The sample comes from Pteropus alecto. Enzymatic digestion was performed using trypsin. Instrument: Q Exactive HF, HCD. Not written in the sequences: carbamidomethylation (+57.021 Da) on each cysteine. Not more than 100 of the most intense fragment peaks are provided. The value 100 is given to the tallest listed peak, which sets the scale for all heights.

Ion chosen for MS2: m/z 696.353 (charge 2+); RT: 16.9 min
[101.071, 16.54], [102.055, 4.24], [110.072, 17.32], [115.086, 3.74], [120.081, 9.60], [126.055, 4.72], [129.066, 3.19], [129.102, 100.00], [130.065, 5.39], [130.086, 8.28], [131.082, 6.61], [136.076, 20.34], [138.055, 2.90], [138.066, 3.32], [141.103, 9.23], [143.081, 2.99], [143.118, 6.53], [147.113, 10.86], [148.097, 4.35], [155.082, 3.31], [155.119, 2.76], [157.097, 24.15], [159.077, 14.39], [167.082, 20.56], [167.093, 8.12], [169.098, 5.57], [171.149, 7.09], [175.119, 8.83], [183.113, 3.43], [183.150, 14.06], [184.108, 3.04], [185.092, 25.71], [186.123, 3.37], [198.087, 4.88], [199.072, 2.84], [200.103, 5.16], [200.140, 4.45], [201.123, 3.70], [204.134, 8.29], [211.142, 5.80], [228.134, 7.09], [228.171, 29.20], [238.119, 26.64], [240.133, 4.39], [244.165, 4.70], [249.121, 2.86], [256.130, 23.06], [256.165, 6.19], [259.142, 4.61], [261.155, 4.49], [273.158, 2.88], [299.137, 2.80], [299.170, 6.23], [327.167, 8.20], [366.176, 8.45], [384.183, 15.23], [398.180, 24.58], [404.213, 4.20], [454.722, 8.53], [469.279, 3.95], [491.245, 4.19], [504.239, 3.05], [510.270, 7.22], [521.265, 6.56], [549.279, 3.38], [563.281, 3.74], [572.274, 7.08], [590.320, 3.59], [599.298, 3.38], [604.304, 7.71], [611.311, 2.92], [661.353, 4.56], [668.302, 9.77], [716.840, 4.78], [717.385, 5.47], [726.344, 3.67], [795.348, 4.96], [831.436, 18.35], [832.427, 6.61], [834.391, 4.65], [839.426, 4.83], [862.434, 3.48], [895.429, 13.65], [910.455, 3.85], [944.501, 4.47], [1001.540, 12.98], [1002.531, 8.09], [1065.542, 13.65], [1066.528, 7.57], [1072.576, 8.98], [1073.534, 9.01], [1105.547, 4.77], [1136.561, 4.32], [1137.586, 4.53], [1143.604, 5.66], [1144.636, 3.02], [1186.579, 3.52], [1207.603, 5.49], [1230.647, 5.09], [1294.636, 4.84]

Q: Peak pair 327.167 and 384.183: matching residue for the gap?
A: The spacing comes out at 57.016. That corresponds to glycine (G), residue mass 57.021.

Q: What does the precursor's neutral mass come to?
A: Evaluating 2 × (m/z − 1.00728) gives 1390.691 Da.

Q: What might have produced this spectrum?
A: PSAAGINLM(+15.99)TGSTR, very high

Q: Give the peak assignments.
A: 175.119 (y1) | 521.265 (y5) | 668.302 (y6) | 895.429 (y8) | 1065.542 (y10) | 1136.561 (y11) | 1207.603 (y12) | 604.304 (y12²⁺) | 1294.636 (y13) | 185.092 (b2) | 256.130 (b3) | 327.167 (b4) | 384.183 (b5) | 611.311 (b7) | 259.142 (y2-NH3) | 504.239 (y5-NH3) | 717.385 (y7-CH4SO) | 1001.540 (y10-CH4SO) | 1072.576 (y11-CH4SO) | 1143.604 (y12-CH4SO) | 1230.647 (y13-CH4SO) | 167.082 (b2-H2O) | 238.119 (b3-H2O) | 366.176 (b5-H2O) | 157.097 (a2) | 228.134 (a3) | 299.170 (a4) | 200.103 (int AAG)

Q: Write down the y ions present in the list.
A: y1, y5, y6, y8, y10, y11, y12 and y13.

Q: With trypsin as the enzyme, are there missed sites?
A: The peptide contains none.

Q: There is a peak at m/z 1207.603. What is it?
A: The peak at m/z 1207.603 is assigned to y12, which represents the last 12 residues (AAGINLMTGSTR), charge 1+.

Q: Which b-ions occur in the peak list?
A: b2, b3, b4, b5 and b7.